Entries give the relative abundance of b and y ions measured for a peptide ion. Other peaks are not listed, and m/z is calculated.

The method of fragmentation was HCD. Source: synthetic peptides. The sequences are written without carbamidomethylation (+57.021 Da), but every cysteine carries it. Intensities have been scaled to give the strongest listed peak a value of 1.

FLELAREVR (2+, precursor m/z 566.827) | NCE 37
175.12/0.560 [y1] 261.16/0.440 [b2] 274.19/1.000 [y2] 280.17/0.020 [y4 2+]
315.69/0.030 [y5 2+] 372.23/0.340 [y6 2+] 390.20/0.190 [b3] 403.23/0.080 [y3]
436.75/0.070 [y7 2+] 493.29/0.150 [y8 2+] 503.29/0.030 [b4] 559.33/0.020 [y4]
574.32/0.010 [b5] 630.37/0.040 [y5] 730.42/0.190 [b6] 743.45/0.040 [y6]
859.47/0.390 [b7] 872.49/0.070 [y7] 958.54/0.090 [b8] 985.58/0.020 [y8]

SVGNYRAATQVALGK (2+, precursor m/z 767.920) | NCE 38
147.11/0.310 [y1] 187.11/0.300 [b2] 204.13/1.000 [y2] 244.13/0.040 [b3]
317.22/0.410 [y3] 358.17/0.030 [b4] 388.26/0.220 [y4] 410.21/0.030 [b8 2+]
460.73/0.040 [b9 2+] 487.32/0.040 [y5] 521.24/0.030 [b5] 524.76/0.130 [b10 2+]
574.30/0.050 [b11 2+] 677.34/0.080 [b6] 748.37/0.040 [b7] 819.41/0.120 [b8]
920.46/0.200 [b9] 1048.52/0.620 [b10] 1147.59/0.180 [b11] 1218.62/0.360 [b12]
1331.71/0.090 [b13] 1348.73/0.040 [y13] 1388.73/0.060 [b14]

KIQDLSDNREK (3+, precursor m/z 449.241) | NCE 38
147.11/0.377 [y1] 242.19/0.057 [b2] 273.65/0.189 [y4 2+] 276.16/0.057 [y2]
370.24/0.113 [b3] 374.68/0.113 [y6 2+] 431.22/0.038 [y7 2+] 432.26/0.076 [y3]
485.27/0.415 [b4] 488.74/0.038 [y8 2+] 546.30/1.000 [y4] 661.33/0.377 [y5]
748.36/0.944 [y6] 800.41/0.057 [b7] 861.44/0.340 [y7] 976.47/0.434 [y8]
1104.53/0.057 [y9]

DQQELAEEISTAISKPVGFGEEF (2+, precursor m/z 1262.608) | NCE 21
295.13/0.067 [y2] 372.15/0.067 [b3] 424.17/0.022 [y3] 481.19/0.200 [y4]
501.19/0.222 [b4] 614.28/0.244 [b5] 628.26/0.111 [y5] 685.28/0.800 [y6]
814.36/0.244 [b7] 881.40/1.000 [y8] 943.40/0.444 [b8] 1009.50/0.444 [y9]
1022.52/0.156 [b19 2+] 1051.03/0.044 [b20 2+] 1056.48/0.733 [b9] 1096.53/0.889 [y10]
1115.55/0.178 [b21 2+] 1141.07/0.111 [y21 2+] 1143.52/0.222 [b10] 1180.07/0.311 [b22 2+]
1209.61/0.489 [y11] 1244.56/0.200 [b11] 1280.65/0.244 [y12] 1315.60/0.133 [b12]
1381.70/0.111 [y13] 1428.69/0.222 [b13] 1468.73/0.267 [y14] 1515.72/0.044 [b14]
1581.82/0.067 [y15]

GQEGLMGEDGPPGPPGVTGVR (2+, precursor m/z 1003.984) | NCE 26
175.12/0.190 [y1] 186.09/0.080 [b2] 315.13/0.060 [b3] 331.21/0.160 [y3]
432.26/0.330 [y4] 485.24/0.180 [b5] 517.29/0.080 [y11 2+] 616.28/0.070 [b6]
685.40/0.160 [y7] 761.87/0.170 [y16 2+] 782.45/0.770 [y8] 802.34/0.070 [b8]
839.47/0.200 [y9] 846.92/0.150 [y18 2+] 911.44/0.130 [y19 2+] 917.37/0.190 [b9]
936.53/0.360 [y10] 974.39/0.150 [b10] 1033.58/1.000 [y11] 1090.60/0.980 [y12]
1205.63/0.500 [y13] 1225.52/0.170 [b13] 1334.67/0.230 [y14] 1391.69/0.870 [y15]
1522.73/0.490 [y16] 1575.71/0.140 [b17]

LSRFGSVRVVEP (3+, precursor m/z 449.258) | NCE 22
116.07/0.300 [y1] 443.25/0.020 [y4] 501.80/0.020 [b9 2+] 551.33/0.200 [b10 2+]
615.85/1.000 [b11 2+] 616.84/0.140 [y11 2+]